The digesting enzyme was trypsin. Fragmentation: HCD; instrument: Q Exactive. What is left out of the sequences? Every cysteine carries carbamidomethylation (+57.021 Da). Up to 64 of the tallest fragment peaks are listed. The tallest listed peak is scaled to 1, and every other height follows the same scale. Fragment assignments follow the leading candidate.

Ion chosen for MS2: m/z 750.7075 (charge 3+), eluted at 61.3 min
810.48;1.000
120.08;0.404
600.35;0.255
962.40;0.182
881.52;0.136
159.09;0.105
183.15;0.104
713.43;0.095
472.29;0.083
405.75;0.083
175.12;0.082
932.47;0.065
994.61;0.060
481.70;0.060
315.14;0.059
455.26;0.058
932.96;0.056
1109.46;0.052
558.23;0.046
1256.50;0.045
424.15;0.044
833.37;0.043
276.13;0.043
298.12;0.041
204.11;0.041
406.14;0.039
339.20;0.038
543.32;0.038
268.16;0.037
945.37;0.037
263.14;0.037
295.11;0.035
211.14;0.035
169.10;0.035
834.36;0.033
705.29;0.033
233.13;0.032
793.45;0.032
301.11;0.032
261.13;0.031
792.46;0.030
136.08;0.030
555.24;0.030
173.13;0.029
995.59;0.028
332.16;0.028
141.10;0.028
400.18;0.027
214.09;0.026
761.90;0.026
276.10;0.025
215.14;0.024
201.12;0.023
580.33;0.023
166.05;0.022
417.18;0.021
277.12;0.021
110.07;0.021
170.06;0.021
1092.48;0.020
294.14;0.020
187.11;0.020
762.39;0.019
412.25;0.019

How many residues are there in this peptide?
The peptide has 20 residues.

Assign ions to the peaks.
175.12 -> y1; 472.29 -> y4; 543.32 -> y5; 600.35 -> y6; 713.43 -> y7; 810.48 -> y8; 405.75 -> y8²⁺; 881.52 -> y9; 994.61 -> y10; 315.14 -> b2; 558.23 -> b5; 705.29 -> b6; 833.37 -> b7; 962.40 -> b8; 1109.46 -> b9; 1256.50 -> b10; 455.26 -> y4-NH3; 792.46 -> y8-H2O; 793.45 -> y8-NH3; 298.12 -> b2-NH3; 945.37 -> b8-NH3; 141.10 -> internal AP-CO; 169.10 -> internal AP; 173.13 -> internal SL-CO; 183.15 -> internal PL-CO; 201.12 -> internal SL; 211.14 -> internal PL; 233.13 -> internal M(+15.99)I-CO; 261.13 -> internal M(+15.99)I; 268.16 -> internal PLG; 276.13 -> internal FQ; 277.12 -> internal EF; 295.11 -> internal FM(+15.99); 332.16 -> internal M(+15.99)IA; 339.20 -> internal APLG; 406.14 -> internal EFM(+15.99)-H2O; 424.15 -> internal EFM(+15.99); 120.08 -> imm(F); 159.09 -> imm(W)

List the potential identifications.
WQGADFQEFM(+15.99)IAPLGAPSLR
Confidence: 99%

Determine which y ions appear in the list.
y1, y4, y5, y6, y7, y8, y9 and y10.

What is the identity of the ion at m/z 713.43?
The peak at m/z 713.43 belongs to y7, i.e. the last 7 residues (LGAPSLR), charge 1+.